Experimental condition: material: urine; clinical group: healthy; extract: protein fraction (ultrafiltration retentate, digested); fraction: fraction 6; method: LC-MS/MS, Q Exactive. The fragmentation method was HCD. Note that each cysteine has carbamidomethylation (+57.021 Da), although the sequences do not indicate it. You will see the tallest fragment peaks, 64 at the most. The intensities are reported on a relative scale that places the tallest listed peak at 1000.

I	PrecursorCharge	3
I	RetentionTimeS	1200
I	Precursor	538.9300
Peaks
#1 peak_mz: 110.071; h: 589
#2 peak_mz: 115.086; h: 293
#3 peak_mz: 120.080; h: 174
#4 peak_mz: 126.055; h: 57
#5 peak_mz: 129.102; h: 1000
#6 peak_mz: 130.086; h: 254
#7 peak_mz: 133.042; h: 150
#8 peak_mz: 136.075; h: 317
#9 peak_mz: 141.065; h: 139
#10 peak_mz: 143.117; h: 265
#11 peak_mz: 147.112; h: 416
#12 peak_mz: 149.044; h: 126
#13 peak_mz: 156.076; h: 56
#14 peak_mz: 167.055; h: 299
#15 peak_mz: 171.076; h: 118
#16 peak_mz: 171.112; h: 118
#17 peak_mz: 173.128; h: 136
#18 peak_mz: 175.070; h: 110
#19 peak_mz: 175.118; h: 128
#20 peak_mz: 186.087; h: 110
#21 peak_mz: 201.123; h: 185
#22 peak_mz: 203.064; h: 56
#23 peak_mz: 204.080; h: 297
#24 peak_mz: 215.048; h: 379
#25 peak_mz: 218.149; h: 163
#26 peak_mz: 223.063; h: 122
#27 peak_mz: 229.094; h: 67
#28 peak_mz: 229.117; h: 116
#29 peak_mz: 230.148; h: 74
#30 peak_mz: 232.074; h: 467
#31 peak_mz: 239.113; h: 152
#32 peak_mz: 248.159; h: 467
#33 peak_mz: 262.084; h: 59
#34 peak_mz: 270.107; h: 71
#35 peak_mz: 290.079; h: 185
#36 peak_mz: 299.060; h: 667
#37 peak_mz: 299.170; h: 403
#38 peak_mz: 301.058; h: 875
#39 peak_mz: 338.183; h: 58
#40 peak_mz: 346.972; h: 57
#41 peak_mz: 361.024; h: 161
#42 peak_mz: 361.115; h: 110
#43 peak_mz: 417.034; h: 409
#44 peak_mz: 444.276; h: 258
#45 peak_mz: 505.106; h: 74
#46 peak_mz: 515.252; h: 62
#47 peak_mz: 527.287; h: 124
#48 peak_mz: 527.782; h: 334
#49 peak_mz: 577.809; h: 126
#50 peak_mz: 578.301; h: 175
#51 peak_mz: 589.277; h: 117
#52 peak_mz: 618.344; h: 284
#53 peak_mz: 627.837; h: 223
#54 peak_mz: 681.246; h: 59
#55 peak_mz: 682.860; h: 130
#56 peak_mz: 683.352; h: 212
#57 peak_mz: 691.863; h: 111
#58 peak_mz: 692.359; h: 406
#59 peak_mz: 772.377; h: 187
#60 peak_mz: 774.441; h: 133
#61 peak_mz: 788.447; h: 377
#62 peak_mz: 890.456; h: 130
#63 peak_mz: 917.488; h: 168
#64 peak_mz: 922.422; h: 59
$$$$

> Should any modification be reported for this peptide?
Yes. Mods: deamidation on Q7.

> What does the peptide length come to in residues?
15 residues in total.

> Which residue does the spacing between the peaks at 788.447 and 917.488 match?
The spacing of 129.041 matches glutamine (Q) with deamidation, whose residue mass is 129.043.

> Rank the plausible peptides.
ACEVTHQ(deam)GLSSPVTK
Estimated confidence: 0.99

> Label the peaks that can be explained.
- imm(H), 110.071
- y1-H2O, 129.102
- y1-NH3, 130.086
- imm(C(cam)), 133.042
- y1, 147.112
- a2, 204.080
- y2-H2O, 230.148
- b2, 232.074
- y2, 248.159
- int(VTH), 338.183
- b3, 361.115
- y4, 444.276
- y14+++, 515.252
- y10++, 527.782
- y11++, 578.301
- y6, 618.344
- y12++, 627.837
- y13-H2O++, 683.352
- y13++, 692.359
- y14++, 772.377
- y8, 788.447
- y9, 917.488